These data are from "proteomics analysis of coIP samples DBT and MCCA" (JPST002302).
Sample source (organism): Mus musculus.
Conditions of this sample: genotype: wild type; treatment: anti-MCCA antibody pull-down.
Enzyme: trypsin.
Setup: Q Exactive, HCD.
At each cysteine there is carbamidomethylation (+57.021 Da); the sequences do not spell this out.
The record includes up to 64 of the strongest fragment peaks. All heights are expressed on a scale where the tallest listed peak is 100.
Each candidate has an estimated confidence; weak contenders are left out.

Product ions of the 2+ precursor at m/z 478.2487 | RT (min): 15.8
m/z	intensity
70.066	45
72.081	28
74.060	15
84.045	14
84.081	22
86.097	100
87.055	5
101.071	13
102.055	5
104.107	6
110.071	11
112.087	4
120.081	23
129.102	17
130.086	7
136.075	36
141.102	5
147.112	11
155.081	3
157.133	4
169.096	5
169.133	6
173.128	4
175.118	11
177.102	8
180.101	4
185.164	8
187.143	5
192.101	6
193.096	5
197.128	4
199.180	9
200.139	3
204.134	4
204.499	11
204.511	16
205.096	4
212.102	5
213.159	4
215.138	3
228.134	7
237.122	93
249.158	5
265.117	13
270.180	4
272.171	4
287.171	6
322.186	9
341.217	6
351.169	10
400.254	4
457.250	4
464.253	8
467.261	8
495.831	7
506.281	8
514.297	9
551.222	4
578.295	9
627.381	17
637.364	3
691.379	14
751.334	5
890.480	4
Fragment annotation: [(74.06, "a1"), (84.08, "imm. K-17"), (86.10, "imm. L/I"), (87.06, "imm. N"), (129.10, "y1-18"), (130.09, "y1-17"), (136.08, "imm. Y"), (147.11, "y1"), (200.14, "internal LN-28"), (204.13, "y2"), (228.13, "internal LN"), (237.12, "a2"), (265.12, "b2"), (287.17, "y3-64"), (341.22, "internal LNL"), (351.17, "y3"), (400.25, "y4-64"), (464.25, "y4"), (514.30, "y5-64"), (578.30, "y5"), (627.38, "y6-64"), (691.38, "y6")]
Peptide call: TYLNLM(ox)GK (0.99)
Modifications: oxidation on M6 | Calculated monoisotopic mass: 954.4845 Da | Bonds covered: 6 of 7 | Protein: Plakophilin-1 (Pkp1, P97350) | Location: 531-538 | Stretches of unproven order: T1-Y2